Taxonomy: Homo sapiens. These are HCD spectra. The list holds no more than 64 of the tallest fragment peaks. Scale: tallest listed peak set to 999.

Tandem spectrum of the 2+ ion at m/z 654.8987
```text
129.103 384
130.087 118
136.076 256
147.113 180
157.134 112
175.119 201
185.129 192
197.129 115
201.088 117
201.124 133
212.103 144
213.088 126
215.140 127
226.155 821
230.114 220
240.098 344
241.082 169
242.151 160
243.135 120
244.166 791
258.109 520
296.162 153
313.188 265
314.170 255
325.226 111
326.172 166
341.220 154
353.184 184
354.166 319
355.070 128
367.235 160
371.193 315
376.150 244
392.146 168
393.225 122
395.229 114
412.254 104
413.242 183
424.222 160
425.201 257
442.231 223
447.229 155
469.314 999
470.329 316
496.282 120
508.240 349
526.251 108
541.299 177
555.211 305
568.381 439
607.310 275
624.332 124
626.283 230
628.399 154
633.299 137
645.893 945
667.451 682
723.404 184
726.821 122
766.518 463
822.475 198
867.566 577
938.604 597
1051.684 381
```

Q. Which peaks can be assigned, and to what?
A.
m/z 147.113: y1
m/z 244.166: y2
m/z 469.314: y4
m/z 568.381: y5
m/z 667.451: y6
m/z 766.518: y7
m/z 867.566: y8
m/z 938.604: y9
m/z 1051.684: y10
m/z 258.109: b2
m/z 371.193: b3
m/z 442.231: b4
m/z 129.103: y1-H2O
m/z 130.087: y1-NH3
m/z 226.155: y2-H2O
m/z 240.098: b2-H2O
m/z 241.082: b2-NH3
m/z 353.184: b3-H2O
m/z 354.166: b3-NH3
m/z 424.222: b4-H2O
m/z 425.201: b4-NH3
m/z 526.251: b5-NH3
m/z 624.332: b6-H2O
m/z 723.404: b7-H2O
m/z 822.475: b8-H2O
m/z 230.114: a2
m/z 645.893: precursor-H2O(2+)
m/z 157.134: IA-CO internal
m/z 185.129: IA internal
m/z 197.129: VP internal
m/z 201.124: TV internal
m/z 215.140: EI-CO internal
m/z 243.135: EI internal
m/z 296.162: EIA-H2O internal
m/z 314.170: EIA internal
m/z 325.226: VPK internal

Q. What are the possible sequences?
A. QEIATVVVPKPK, probability 0.99

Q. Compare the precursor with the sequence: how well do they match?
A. m/z calculated: 654.8979. Resulting error: +1.2 ppm.

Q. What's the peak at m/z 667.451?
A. m/z 667.451 is assigned as y6, that is, the last 6 residues (VVPKPK), charge 1+.

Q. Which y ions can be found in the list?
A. y1, y2, y4, y5, y6, y7, y8, y9 and y10.